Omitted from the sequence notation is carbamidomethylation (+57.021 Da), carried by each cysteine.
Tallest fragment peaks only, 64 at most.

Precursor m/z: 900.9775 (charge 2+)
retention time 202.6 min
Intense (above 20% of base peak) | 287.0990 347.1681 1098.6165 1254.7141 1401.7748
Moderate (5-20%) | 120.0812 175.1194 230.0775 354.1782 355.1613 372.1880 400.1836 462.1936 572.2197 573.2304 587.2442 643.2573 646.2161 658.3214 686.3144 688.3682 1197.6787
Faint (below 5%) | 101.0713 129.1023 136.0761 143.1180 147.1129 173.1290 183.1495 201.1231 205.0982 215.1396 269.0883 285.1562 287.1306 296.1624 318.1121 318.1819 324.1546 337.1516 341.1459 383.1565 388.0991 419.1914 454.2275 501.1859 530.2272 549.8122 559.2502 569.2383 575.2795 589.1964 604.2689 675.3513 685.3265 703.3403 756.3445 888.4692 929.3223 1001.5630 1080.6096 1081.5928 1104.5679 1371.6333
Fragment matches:
- y1 +R, 175.12
- y3 +GD, 347.17
- y4 +D, 462.19
- y5 +L, 575.28
- y6 +L, 688.37
- y9 +LTV, 1001.56
- y10 +P, 1098.62
- y10(2+), 549.81
- y11 +V, 1197.68
- y12 +G, 1254.71
- y13 +F, 1401.77
- b2 +DN, 230.08
- b3 +G, 287.10
- b4 +I, 400.18
- b6 +FG, 604.27
- b7 +V, 703.34
- y10-H2O, 1080.61
- y10-NH3, 1081.59
- b3-H2O, 269.09
- b4-NH3, 383.16
- b5-NH3, 530.23
- b6-NH3, 587.24
- b7-H2O, 685.33
- b7-NH3, 686.31
- a4, 372.19
- a7, 675.35
- int TV-CO, 173.13
- int TV, 201.12
- int FG, 205.10
- int LT, 215.14
- int NGI, 285.16
- int GIF, 318.18
- imm. F, 120.08
Hits: {"DNGIFGVPLTVLLDGDR": 0.98}
PTMs: none
Elemental formula: C80H129N21O26
Mass error: -0.7 ppm
Protein match: Rho GTPase-activating protein 28 (ARHGAP28, Q9P2N2)
Protein's organism: Homo sapiens
Observed mass: 1799.940 Da

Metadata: The sample analysed here came from Homo sapiens. Recorded for this sample: material: cell line. Peptides were produced with trypsin as the protease. How were the ions fragmented? By HCD.